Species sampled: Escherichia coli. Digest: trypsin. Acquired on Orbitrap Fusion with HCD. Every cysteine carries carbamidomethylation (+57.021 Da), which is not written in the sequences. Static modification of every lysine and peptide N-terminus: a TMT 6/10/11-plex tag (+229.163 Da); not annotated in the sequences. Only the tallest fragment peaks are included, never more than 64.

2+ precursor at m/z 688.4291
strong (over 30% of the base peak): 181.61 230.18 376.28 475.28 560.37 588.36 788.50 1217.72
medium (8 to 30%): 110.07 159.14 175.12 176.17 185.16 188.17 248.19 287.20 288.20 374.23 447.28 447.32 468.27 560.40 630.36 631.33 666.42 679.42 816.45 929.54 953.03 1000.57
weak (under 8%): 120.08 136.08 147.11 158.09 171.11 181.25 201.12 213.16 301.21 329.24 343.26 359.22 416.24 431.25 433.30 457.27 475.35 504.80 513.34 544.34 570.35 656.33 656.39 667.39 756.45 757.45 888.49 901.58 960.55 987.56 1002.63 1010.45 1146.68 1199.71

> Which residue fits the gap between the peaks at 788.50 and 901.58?
It works out to 113.08, which fits leucine or isoleucine (L/I) (residue mass 113.08).

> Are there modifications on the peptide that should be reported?
No.

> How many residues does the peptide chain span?
Peptide length = 9 residues.

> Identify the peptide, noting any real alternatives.
1. GSTLPMLAK, secure, 99%

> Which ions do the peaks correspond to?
{"y5": 788.50, "y1": 376.28, "b4": 588.36, "b3": 475.28, "a4": 560.37, "y2": 447.32, "b6": 816.45, "y3": 560.40, "b7": 929.54, "b2": 374.23, "b8": 1000.57, "b1": 287.20, "prec-18^2+": 679.42, "a3": 447.28, "y6": 901.58, "b4-18": 570.35, "y7": 1002.63, "b3-18": 457.27}

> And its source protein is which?
NAD-dependent dihydropyrimidine dehydrogenase subunit PreA (preA, Q8X643), residues 166 to 174.